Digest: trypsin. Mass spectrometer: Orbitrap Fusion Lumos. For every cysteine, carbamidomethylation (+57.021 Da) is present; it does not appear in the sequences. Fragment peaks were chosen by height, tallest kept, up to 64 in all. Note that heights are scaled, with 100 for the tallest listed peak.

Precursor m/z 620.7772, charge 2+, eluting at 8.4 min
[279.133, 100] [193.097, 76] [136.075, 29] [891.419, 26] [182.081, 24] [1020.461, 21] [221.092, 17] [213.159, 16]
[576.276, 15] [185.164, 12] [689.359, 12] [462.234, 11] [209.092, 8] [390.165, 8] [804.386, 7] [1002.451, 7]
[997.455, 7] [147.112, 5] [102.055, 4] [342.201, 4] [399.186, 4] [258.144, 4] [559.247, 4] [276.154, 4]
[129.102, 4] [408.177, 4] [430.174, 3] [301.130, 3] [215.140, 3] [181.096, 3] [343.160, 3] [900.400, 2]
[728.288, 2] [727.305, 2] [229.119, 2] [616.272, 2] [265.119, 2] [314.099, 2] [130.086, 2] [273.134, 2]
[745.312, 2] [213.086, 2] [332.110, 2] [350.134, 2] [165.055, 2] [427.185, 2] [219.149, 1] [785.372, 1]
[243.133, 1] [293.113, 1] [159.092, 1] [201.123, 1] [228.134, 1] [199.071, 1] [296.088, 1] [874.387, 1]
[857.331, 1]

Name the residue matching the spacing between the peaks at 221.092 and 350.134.
Gap: 129.042 | Match: glutamate (E) | Residue mass: 129.043

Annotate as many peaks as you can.
E immonium (102.06), y1-H2O (129.10), y1-NH3 (130.09), Y immonium (136.08), y1 (147.11), W immonium (159.09), a2 (193.10), internal-ID-CO (201.12), b2 (221.09), internal-NI (228.13), internal-ID (229.12), y2-H2O (258.14), internal-YE-CO (265.12), y2 (276.15), internal-YE (293.11), internal-NID (343.16), b3 (350.13), y3 (462.23), y4-H2O (559.25), y6 (804.39), y7-NH3 (874.39), y7 (891.42), y8-H2O (1002.45), y8 (1020.46)

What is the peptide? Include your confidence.
GYESNIDWEK (confidence 0.99)

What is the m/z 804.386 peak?
m/z 804.386 is y6: the last 6 residues (NIDWEK), charge 1+.

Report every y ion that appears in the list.
y1, y2, y3, y6, y7 and y8.

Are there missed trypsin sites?
None were missed.